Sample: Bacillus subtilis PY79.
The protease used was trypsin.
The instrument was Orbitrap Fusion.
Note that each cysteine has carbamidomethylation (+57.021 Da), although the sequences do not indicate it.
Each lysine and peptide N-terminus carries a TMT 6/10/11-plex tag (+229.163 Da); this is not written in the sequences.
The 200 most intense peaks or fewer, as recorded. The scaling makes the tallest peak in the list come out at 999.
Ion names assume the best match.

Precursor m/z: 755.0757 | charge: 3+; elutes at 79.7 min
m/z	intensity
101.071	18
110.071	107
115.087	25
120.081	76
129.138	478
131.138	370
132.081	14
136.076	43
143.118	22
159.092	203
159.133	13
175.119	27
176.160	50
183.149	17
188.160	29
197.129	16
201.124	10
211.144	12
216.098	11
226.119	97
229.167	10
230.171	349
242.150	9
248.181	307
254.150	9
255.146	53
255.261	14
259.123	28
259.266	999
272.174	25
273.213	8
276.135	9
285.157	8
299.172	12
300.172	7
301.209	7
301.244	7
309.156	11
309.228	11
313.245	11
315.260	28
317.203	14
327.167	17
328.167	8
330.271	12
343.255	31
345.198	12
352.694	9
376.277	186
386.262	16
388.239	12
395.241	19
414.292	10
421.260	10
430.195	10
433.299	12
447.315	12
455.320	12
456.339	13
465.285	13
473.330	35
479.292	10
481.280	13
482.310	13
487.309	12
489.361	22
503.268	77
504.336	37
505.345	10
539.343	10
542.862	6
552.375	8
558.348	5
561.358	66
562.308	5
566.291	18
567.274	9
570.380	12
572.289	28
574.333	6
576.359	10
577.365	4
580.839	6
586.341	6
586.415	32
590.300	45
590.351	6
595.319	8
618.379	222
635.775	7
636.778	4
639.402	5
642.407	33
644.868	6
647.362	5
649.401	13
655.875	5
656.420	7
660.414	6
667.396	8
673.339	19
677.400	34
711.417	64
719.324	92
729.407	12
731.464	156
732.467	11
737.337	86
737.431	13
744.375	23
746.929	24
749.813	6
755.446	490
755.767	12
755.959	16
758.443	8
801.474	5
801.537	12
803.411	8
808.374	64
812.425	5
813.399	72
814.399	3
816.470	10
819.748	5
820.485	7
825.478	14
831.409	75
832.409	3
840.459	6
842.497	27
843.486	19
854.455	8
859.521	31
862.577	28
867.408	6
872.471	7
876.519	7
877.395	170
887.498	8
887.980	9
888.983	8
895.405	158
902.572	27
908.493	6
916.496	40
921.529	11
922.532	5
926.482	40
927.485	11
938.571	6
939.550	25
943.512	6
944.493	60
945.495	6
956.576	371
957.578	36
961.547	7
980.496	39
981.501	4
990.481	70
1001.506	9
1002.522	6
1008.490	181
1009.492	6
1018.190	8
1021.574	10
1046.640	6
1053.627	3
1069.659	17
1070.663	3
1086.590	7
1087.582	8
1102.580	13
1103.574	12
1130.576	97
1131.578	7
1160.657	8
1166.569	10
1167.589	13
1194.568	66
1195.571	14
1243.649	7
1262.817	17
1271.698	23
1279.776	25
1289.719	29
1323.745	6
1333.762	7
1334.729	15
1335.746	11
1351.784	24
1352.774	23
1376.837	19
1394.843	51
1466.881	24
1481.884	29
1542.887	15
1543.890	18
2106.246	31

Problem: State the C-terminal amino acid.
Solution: Lysine [K].

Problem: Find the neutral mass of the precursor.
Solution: 2262.205 Da, from (m/z − 1.00728) × 3.

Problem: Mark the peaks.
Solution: 376.277 -> y1 +K | 504.336 -> y2 +Q | 561.358 -> y3 +G | 618.379 -> y4 +G | 731.464 -> y5 +L | 859.521 -> y6 +Q | 956.576 -> y7 +P | 1069.659 -> y8 +I | 317.203 -> b1 +S | 388.239 -> b2 +A | 503.268 -> b3 +D | 590.300 -> b4 +S | 737.337 -> b5 +M[Oxidation] | 808.374 -> b6 +A | 895.405 -> b7 +S | 1008.490 -> b8 +L | 1194.568 -> b9 +W | 487.309 -> y2-NH3 | 842.497 -> y6-NH3 | 939.550 -> y7-NH3 | 872.471 -> y14-NH3^2 | 572.289 -> b4-H2O | 673.339 -> b5-CH4SO | 719.324 -> b5-H2O | 744.375 -> b6-CH4SO | 831.409 -> b7-CH4SO | 877.395 -> b7-H2O | 944.493 -> b8-CH4SO | 990.481 -> b8-H2O | 1130.576 -> b9-CH4SO | 1243.649 -> b10-CH4SO | 562.308 -> a4 | 867.408 -> a7 | 980.496 -> a8 | 1166.569 -> a9 | 299.172 -> internal QLG | 101.071 -> imm Q | 159.092 -> imm W | 230.171 -> intact tag | 129.138 -> tag reporter | 131.138 -> tag reporter | 732.467 -> y5 isotope | 832.409 -> b7-CH4SO isotope | 945.495 -> b8-CH4SO isotope | 957.578 -> y7 isotope | 981.501 -> a8 isotope | 1009.492 -> b8 isotope | 1070.663 -> y8 isotope | 1131.578 -> b9-CH4SO isotope | 1195.571 -> b9 isotope

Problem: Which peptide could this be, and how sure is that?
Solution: SADSM[Oxidation]ASLWIPQLGGQK (prob. 0.99)

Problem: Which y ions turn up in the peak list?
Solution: y1, y2, y3, y4, y5, y6, y7 and y8.

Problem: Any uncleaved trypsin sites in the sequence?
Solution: Zero missed sites.